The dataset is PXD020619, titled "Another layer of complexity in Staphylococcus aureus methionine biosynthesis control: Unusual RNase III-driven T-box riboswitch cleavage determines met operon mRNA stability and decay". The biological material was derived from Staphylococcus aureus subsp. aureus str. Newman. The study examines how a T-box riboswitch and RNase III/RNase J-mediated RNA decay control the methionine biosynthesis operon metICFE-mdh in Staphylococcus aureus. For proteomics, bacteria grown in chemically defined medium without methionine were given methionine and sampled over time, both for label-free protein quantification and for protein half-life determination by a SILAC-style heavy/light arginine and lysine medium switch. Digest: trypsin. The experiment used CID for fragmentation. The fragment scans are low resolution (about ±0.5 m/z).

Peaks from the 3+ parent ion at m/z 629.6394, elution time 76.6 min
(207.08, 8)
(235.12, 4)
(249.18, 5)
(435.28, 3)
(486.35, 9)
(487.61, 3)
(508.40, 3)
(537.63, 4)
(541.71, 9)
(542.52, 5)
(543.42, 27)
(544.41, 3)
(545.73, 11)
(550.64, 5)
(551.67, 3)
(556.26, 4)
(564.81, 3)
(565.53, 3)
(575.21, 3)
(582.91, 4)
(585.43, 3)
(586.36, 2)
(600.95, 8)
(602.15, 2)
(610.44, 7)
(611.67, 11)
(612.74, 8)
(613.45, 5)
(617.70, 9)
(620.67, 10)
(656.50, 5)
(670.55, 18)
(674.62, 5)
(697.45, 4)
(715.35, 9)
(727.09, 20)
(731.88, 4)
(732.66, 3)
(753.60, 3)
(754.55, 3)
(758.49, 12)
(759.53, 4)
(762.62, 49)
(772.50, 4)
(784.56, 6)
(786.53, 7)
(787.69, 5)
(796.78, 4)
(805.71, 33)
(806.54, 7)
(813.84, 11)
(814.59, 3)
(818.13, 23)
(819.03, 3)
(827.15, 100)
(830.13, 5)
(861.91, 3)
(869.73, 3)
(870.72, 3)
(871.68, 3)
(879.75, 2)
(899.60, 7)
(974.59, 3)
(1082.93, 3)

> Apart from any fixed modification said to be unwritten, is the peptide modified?
No, there is none to report.

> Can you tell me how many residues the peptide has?
A total of 16 residues.

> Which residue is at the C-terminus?
K, lysine.

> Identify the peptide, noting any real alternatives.
* SFEAIDLHHNIYENGK [confident]

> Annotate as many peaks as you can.
207.08  a2
235.12  b2
435.28  b4
545.73  y14-H2O^3+
582.91  b10^2+
610.44  y5
670.55  y11^2+
727.09  y12^2+
758.49  b7-H2O
759.53  b7-H2O iso1
762.62  y13^2+
818.13  y14-H2O^2+
827.15  y14^2+
974.59  y8

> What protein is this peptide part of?
Nicotinate phosphoribosyltransferase (nadC, A0A0H3K9A0), residues 408 to 423.

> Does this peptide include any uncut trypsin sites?
Zero missed sites.